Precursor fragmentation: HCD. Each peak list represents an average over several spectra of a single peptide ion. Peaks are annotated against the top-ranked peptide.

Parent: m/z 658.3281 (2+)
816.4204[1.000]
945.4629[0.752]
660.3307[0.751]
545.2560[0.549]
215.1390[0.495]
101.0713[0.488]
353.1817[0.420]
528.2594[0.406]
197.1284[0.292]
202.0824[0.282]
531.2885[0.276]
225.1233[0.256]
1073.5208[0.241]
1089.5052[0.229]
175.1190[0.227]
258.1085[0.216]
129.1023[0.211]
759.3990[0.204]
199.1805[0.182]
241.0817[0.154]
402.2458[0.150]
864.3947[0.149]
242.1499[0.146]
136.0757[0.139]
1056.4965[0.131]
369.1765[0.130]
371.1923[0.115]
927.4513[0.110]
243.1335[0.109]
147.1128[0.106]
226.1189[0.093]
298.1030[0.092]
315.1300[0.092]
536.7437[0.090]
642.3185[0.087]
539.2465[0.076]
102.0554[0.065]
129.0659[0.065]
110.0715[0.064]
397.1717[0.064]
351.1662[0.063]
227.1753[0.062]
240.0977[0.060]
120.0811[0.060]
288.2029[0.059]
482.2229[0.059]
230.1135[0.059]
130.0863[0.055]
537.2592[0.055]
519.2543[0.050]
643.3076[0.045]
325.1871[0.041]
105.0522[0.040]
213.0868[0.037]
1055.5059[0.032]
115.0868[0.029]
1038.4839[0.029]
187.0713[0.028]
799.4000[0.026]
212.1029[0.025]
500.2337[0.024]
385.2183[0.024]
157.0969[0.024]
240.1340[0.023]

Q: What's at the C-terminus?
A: The residue is arginine (R).

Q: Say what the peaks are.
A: y1 +R = 175.12; y2 +I = 288.20; y3 +N = 402.25; y4 +E = 531.29; y5 +E = 660.33; y6 +V = 759.40; y7 +G = 816.42; y8 +E = 945.46; y9 +Q = 1073.52; y9 2+ = 537.26; b2 +EL = 243.13; b3 +Q = 371.19; b4 +E = 500.23; y3-NH3 = 385.22; y5-H2O = 642.32; y5-NH3 = 643.31; y7-NH3 = 799.40; y8-H2O = 927.45; y9-H2O = 1055.51; y9-NH3 = 1056.50; y9-H2O 2+ = 528.26; b2-H2O = 225.12; b3-H2O = 353.18; b4-H2O = 482.22; b5-H2O = 539.25; a1 = 102.06; a2 = 215.14; int GV-CO = 129.10; int GV = 157.10; int EG = 187.07; int QE-CO = 230.11; int QE-H2O = 240.10; int LQ = 242.15; int QE = 258.11; int QEG = 315.13; imm(Q) = 101.07

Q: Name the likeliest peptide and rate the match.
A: ELQEGVEENIR
Reliability: very high
Lower-ranked matches: none found

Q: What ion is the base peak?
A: That peak, m/z 816.4204, is y7: the last 7 residues (GVEENIR), charge 1+.

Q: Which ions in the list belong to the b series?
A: b2, b3 and b4.